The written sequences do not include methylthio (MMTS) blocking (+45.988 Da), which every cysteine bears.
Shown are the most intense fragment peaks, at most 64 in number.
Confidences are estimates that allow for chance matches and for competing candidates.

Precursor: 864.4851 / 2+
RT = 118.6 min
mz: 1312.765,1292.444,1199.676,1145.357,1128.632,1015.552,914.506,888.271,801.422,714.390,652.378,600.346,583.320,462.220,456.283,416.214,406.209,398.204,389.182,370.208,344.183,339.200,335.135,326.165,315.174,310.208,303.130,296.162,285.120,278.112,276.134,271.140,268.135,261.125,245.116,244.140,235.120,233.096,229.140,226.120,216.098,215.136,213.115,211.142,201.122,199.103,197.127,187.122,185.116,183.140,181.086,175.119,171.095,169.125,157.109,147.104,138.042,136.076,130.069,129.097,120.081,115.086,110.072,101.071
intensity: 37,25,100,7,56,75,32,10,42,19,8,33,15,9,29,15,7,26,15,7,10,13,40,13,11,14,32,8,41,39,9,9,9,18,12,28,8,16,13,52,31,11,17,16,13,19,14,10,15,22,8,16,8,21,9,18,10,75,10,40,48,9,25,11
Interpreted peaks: 175.119: y1, 714.390: y6, 801.422: y7, 914.506: y8, 1015.552: y9, 1199.676: y11, 1312.765: y12, 216.098: b2, 303.130: b3, 416.214: b4, 1128.632: b11, 157.109: y1-H2O, 285.120: b3-H2O, 398.204: b4-H2O, 101.071: Q immonium
Plausible peptides:
  TNSLIALTLSNPQSLR (0.99)
Mods: none
Molecular formula: C74H130N22O25
Bonds covered: 10 of 15
Order not shown by the fragments: T1-N2, A6-L7, P12-L15
Probable co-eluting peptide: YNGVFQECCQAEDK (2+), giving 278.112: b2, 335.135: b3, 462.220: y4, 888.271: y7, 1292.444: y10

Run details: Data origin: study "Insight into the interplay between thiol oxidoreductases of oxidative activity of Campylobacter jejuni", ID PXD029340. The analysed material came from Campylobacter jejuni subsp. jejuni 81116. Sample conditions: strain: 81116; genome: CP000814; material: cells; extract: periplasmic proteins (osmotic shock, TCA precipitation); medium: BHI with 5% fetal bovine serum; time: 16-18 h; setting: microaerobic, 37 °C. The sample was digested using trypsin. Instrument used: Q Exactive.